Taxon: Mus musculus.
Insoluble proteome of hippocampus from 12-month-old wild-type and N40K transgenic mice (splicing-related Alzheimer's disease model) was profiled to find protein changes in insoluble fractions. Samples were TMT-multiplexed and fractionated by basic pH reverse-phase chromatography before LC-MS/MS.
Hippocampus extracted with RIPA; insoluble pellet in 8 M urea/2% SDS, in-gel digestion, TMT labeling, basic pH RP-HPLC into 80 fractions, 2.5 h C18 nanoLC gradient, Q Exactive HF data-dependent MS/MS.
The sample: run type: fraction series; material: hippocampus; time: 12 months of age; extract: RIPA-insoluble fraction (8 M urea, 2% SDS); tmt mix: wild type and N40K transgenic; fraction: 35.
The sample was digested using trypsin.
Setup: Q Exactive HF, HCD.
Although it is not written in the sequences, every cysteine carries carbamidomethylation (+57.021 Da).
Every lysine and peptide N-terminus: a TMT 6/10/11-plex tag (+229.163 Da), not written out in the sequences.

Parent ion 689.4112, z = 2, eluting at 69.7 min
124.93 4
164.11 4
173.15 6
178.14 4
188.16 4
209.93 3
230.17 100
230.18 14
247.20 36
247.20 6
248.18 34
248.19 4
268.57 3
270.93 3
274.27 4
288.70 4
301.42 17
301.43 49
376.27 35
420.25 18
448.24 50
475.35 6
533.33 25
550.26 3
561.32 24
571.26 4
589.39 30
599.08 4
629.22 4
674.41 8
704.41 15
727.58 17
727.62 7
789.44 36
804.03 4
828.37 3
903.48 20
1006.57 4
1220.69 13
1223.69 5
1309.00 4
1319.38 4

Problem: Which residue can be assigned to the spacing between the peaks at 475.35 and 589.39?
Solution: Gap: 114.04 | Match: asparagine (N) | Residue mass: 114.04

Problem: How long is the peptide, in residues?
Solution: A total of 7 residues.

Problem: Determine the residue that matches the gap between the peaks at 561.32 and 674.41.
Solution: The interval measures 113.09 and matches leucine or isoleucine (L/I), residue mass 113.08.

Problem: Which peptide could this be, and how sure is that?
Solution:
* W(+31.99)LLDNVK - 90%

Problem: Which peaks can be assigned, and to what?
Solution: 230.17 is whole tag, 376.27 is y1, 420.25 is a1, 448.24 is b1, 475.35 is y2, 533.33 is a2, 561.32 is b2, 589.39 is y3, 674.41 is b3, 704.41 is y4, 789.44 is b4, 903.48 is b5